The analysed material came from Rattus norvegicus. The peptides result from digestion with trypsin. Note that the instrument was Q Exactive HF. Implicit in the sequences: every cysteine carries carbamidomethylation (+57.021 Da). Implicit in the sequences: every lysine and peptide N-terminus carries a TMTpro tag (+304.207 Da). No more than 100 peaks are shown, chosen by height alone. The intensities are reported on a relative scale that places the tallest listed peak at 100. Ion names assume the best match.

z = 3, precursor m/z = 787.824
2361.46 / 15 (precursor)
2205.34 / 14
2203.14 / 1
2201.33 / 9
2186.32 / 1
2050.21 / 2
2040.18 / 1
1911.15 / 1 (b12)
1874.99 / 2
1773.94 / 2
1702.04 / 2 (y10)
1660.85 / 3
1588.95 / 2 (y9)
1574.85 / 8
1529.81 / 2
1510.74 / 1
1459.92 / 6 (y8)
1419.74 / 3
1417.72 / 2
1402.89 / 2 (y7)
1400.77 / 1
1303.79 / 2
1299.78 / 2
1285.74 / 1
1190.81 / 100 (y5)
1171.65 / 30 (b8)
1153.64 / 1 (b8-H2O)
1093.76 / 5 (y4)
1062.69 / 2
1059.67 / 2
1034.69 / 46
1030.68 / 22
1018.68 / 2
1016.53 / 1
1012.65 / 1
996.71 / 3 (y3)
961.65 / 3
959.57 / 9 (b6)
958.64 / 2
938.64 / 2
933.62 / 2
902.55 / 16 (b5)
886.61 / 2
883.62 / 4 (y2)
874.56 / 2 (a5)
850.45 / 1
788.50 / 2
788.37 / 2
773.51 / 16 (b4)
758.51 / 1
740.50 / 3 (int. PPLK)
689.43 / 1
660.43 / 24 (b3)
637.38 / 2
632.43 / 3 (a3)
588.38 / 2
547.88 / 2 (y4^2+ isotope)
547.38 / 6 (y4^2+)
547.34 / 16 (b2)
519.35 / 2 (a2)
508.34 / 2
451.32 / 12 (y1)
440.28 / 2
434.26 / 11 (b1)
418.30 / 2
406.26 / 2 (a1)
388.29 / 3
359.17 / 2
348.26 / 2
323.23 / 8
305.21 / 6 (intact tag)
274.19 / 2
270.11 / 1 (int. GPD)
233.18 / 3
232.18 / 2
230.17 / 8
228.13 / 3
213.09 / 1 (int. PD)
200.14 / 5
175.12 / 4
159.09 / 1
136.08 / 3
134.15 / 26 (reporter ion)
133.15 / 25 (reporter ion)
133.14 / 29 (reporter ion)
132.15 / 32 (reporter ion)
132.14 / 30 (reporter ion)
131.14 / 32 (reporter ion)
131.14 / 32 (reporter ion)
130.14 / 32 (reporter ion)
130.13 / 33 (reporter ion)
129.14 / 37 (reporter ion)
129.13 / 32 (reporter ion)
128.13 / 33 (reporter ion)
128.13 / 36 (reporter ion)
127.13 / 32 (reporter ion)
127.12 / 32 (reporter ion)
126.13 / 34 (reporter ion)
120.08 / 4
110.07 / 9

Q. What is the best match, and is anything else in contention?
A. ELILEGPDPPLKK
Confidence in the match: 99%

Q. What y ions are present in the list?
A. y1, y2, y3, y4, y5, y7, y8, y9 and y10.

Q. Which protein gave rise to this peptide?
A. tRNA pseudouridine(55) synthase (Pus10, A0A0G2K0U8), residues 58 to 70.

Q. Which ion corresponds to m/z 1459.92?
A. The signal at m/z 1459.92 is annotated y8: the last 8 residues (GPDPPLKK), charge 1+.

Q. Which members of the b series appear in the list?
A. b1, b2, b3, b4, b5, b6, b8 and b12.